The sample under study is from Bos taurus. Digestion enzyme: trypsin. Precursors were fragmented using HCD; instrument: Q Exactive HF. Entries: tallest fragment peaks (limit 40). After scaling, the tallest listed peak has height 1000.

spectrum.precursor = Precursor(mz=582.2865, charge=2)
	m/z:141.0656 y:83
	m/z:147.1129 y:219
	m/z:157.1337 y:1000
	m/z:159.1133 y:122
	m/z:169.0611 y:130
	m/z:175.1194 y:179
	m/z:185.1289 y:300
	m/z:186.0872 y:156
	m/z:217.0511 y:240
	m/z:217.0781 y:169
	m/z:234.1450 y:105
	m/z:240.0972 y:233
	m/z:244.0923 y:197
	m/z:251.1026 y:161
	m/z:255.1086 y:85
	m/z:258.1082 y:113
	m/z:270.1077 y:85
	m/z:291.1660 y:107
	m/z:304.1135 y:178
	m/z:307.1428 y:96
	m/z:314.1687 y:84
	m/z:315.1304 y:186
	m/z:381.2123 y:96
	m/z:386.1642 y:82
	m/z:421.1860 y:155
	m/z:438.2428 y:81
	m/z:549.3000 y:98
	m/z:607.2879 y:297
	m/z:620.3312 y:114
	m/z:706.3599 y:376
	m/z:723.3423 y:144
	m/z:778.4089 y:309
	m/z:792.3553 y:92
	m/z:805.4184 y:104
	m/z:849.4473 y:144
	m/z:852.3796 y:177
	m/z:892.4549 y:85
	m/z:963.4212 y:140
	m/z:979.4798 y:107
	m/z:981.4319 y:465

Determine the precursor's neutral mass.
Take the m/z, subtract 1.00728, multiply what remains by 2, and you get 1162.558 Da.

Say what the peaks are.
y1 +R = 175.12 | y5 = 549.30 | y6 +A = 620.33 | y8 +AS = 778.41 | y9 +A = 849.45 | b3 +GAD = 244.09 | b4 +A = 315.13 | b5 +A = 386.16

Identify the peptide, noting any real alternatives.
1. GADAAASASSLSR - 0.99
Likely co-fragmented peptide: AIEENNNFSK, charge 2, m/z 583.28; its peaks: y1 = 147.11 | b2 = 185.13 | y2 = 234.15 | b3 = 314.17 | y3 = 381.21 | y6 = 723.34 | y8 = 981.43